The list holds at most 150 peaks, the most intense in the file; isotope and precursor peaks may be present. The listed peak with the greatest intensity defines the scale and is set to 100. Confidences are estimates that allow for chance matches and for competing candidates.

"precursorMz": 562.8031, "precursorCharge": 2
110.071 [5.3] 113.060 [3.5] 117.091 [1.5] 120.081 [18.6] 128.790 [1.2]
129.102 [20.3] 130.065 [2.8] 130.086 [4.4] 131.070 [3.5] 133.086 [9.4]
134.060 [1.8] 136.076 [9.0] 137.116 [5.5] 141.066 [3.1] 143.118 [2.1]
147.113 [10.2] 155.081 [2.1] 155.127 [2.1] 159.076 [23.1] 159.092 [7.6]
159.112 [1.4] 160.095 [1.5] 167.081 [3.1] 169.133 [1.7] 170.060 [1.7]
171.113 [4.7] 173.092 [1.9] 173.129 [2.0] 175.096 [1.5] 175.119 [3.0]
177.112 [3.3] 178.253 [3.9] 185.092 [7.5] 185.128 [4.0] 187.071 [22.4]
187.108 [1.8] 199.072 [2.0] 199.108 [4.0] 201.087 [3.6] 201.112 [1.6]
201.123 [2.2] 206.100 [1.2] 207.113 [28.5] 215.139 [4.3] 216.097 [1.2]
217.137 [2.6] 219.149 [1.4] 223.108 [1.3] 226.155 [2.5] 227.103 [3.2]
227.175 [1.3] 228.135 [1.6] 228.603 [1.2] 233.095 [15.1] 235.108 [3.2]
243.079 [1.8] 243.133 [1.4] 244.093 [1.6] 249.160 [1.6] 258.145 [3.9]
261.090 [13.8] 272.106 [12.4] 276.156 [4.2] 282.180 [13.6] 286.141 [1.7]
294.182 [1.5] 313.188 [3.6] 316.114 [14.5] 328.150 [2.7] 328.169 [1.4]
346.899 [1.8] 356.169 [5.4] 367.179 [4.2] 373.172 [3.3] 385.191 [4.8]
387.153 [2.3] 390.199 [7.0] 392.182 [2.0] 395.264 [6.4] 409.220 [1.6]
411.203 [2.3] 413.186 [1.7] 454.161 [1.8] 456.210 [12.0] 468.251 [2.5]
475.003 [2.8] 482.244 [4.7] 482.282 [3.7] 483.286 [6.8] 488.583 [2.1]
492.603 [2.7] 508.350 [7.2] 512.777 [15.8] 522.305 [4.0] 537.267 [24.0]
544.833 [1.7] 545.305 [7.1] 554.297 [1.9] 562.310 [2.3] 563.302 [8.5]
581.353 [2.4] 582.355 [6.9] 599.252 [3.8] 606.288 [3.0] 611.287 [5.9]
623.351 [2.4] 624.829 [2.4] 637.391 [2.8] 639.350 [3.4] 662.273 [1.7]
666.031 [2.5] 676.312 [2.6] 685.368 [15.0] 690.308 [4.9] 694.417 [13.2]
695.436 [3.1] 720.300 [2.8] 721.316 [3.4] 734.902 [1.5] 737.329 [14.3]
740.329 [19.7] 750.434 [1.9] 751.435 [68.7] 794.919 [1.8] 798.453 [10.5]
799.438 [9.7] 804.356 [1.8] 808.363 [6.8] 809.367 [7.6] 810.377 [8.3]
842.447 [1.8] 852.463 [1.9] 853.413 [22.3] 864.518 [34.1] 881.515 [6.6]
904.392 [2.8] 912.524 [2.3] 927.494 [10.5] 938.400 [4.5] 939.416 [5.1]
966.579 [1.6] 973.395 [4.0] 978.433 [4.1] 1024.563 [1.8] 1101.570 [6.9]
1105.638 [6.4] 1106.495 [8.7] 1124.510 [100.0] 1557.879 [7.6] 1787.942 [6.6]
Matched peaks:
ion	m/z
y1+	185.13
y2+	282.18
y3+	395.26
y4+	508.35
y5+	637.39
y6+	694.42
y7+	751.44
y8+	864.52
b2+	261.09
b2-H2O+	243.08
b4-H2O+	413.19
b6-H2O+	599.25
a2+	233.10
parent-NH3++	554.30
int. LGG	228.14
int. GGE	244.09
Match: EMLGGEIIPR[+10.0083] (confidence 0.99)
Monoisotopic mass: 1123.5935 Da | Bond coverage: 8 of 9 | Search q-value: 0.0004 | Organism: Homo sapiens | Order not fixed by the main ion series: E1-M2

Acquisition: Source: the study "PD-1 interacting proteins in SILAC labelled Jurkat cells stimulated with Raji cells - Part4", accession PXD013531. The biological material was derived from Homo sapiens. The sample: strain: Jurkat T cells with heavy-labelled Raji B cells; material: PD-1-OST affinity-purified complexes from cell lysate; extract: Strep-Tactin affinity purification. The digest was prepared with trypsin. Instrument of acquisition: Orbitrap Fusion Lumos. The software merged each recognised isotope cluster into one peak at charge 1.